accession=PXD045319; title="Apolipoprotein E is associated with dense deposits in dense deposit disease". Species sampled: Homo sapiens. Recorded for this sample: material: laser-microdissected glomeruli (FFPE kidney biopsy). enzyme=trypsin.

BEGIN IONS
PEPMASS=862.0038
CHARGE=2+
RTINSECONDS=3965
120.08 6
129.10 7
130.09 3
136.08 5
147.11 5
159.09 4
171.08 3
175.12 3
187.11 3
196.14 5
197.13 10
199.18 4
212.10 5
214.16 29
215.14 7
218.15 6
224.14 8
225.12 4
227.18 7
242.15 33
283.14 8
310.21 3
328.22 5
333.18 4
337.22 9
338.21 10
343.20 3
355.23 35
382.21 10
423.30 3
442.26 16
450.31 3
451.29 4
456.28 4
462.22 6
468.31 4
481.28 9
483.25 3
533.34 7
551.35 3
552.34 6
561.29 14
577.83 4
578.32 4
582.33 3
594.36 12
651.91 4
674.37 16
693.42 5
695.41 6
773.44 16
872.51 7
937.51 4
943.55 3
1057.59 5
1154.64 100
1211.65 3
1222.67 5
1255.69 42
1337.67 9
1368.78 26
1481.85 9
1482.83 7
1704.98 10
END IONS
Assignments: 147.11 -> y1 +K, 218.15 -> y2 +A, 333.18 -> y3 +D, 462.22 -> y4 +E, 561.29 -> y5 +V, 674.37 -> y6 +I, 773.44 -> y7 +V, 872.51 -> y8 +V, 943.55 -> y9 +A, 1057.59 -> y10 +N, 1154.64 -> y11 +P, 577.83 -> y11(2+), 1255.69 -> y12 +T, 1368.78 -> y13 +L, 1481.85 -> y14 +L, 242.15 -> b2 +QL, 355.23 -> b3 +L, 468.31 -> b4 +L, 129.10 -> y1-18, 130.09 -> y1-17, 224.14 -> b2-18, 225.12 -> b2-17, 337.22 -> b3-18, 338.21 -> b3-17, 450.31 -> b4-18, 451.29 -> b4-17, 551.35 -> b5-18, 552.34 -> b5-17, 214.16 -> a2, 197.13 -> int. LT-18, 199.18 -> int. LL-28, 212.10 -> int. PN, 215.14 -> int. LT, 227.18 -> int. LL, 283.14 -> int. PNA, 310.21 -> int. LLT-18, 328.22 -> int. LLT, 382.21 -> int. PNAV, 481.28 -> int. PNAVV, 594.36 -> int. PNAVVI
Plausible peptides:
* QLLLTPNAVVIVEDAK (very high, 99%)
Formula: C78H135N19O24
Error: +0.2 ppm
Intensity explained: 80%
Backbone bonds with an ion: 14 of 15
From protein: Unconventional myosin-Ic (MYO1C, O00159)
Position in protein: 939-954
Organism: Homo sapiens
Neutral mass: 1721.993 Da